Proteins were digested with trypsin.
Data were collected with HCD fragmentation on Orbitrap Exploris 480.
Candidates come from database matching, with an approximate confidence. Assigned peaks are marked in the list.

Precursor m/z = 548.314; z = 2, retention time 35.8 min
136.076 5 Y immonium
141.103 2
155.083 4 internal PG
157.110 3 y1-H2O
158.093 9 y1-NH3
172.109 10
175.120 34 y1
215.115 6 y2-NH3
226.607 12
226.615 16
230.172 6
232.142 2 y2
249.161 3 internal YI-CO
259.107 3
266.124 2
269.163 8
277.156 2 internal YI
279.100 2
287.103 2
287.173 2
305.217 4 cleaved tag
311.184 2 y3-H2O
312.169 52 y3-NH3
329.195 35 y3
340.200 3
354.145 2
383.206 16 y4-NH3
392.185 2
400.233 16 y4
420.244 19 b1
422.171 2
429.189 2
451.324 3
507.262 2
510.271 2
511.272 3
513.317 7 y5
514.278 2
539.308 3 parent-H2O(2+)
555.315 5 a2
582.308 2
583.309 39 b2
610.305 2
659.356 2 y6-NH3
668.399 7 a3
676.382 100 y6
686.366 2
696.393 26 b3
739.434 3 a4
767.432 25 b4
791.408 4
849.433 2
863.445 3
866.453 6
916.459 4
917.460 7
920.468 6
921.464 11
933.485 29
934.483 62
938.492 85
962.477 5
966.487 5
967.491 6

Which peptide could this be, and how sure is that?
[TMTpro]-DYIAPGR
Assignment confidence: very high
Competing matches: none found

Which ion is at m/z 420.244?
The signal at m/z 420.244 is annotated b1: the first residue (D), charge 1+.

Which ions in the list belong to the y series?
y1, y2, y3, y4, y5 and y6.

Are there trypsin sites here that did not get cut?
None were missed.